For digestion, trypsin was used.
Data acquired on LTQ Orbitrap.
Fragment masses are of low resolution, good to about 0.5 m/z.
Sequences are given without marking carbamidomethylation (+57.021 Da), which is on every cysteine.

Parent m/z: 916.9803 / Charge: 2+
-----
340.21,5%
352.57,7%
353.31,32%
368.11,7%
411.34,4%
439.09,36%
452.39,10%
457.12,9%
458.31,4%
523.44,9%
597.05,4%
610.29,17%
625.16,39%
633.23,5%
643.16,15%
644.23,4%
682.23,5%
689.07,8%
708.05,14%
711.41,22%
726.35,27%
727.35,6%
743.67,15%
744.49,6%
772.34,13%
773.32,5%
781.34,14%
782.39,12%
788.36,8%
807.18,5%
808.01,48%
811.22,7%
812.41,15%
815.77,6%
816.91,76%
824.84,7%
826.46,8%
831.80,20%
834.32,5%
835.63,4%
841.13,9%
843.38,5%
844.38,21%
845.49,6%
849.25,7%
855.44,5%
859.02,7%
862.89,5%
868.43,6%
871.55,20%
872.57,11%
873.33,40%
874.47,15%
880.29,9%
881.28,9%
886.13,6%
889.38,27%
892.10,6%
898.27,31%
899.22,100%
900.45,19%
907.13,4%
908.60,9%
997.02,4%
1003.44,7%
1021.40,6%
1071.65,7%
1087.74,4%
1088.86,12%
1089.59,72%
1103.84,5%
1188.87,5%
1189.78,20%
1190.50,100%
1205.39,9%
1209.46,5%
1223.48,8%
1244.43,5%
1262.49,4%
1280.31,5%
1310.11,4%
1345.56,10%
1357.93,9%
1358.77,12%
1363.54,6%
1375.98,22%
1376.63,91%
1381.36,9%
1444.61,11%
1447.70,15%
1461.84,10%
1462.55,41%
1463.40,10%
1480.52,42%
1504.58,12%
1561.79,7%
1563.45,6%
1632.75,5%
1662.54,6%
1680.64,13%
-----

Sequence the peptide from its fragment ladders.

The precursor, m/z 916.9803 with charge state 2+, has neutral mass 1831.946 Da.

y ladder, starting at 19.018 for water plus a proton, read from the C-terminus:
y? 353.31: +334.29 = a gap that this step does not resolve
y? 452.39: +99.08 = V
y? 523.44: +71.05 = A
y? 610.29: +86.85 = S
y? 711.41: +101.12 = T
y? 812.41: +101.00 = T
y? 1089.59: +277.18 = a gap consistent with N + Y
y? 1190.50: +100.91 = T
y? 1376.63: +186.13 = W
y? 1447.70: +71.07 = A
y? 1504.58: +56.88 = G
y? 1561.79: +57.21 = G
y? 1632.75: +70.96 = A
Last y -> MH+ (whole peptide): 200.20 = a gap consistent with A + E, or L/I + S, or T + V

Start at 1.007 (a proton) and follow the b series from the N-terminus:
b? 457.12: +456.11 = a gap that this step does not resolve
b? 643.16: +186.04 = W
b? 1021.40: +378.24 = a gap that this step does not resolve
b? 1223.48: +202.08 = a gap consistent with A + M, or D + S, or T + T
b? 1381.36: +157.88 = a gap consistent with A + S, or G + T
b? 1480.52: +99.16 = V
b? 1680.64: +200.12 = a gap consistent with A + E, or L/I + S, or T + V
What remains between the final b ion and the whole peptide (MH+, less water)? 134.30 = a gap that this step does not resolve

Reading, N- to C-terminus: <200.20>AGGAWT<277.18>TTSAV<200.12><134.30> (unresolved stretches are given as masses).

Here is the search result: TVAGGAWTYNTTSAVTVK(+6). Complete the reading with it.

200.20 Da is TV, whose residues add up to 200.116.
277.18 Da is YN, whose residues add up to 277.106.
200.12 Da is TV, whose residues add up to 200.116.
134.30 Da is K(+6), whose residues add up to 134.115.
Calculated mass 1831.941 Da; observed 1831.946 Da.

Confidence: 0.99
Fragment annotation:
353.31 y3 +TVK(+6)
452.39 y4 +V
523.44 y5 +A
610.29 y6 +S
711.41 y7 +T
812.41 y8 +T
1089.59 y10 +YN
1190.50 y11 +T
1376.63 y12 +W
1447.70 y13 +A
1504.58 y14 +G
1561.79 y15 +G
781.34 y15 2+
1632.75 y16 +A
816.91 y16 2+
457.12 b6
643.16 b7 +W
1021.40 b10 +TYN
1223.48 b12 +TT
1381.36 b14 +SA
1480.52 b15 +V
1680.64 b17 +TV
1071.65 y10-H2O
772.34 y15-H2O 2+
808.01 y16-H2O 2+
368.11 b5-H2O
439.09 b6-H2O
625.16 b7-H2O
726.35 b8-H2O
889.38 b9-H2O
1003.44 b10-H2O
1205.39 b12-H2O
1363.54 b14-H2O
1462.55 b15-H2O
644.23 b7 isotope
727.35 b8-H2O isotope
1463.40 b15-H2O isotope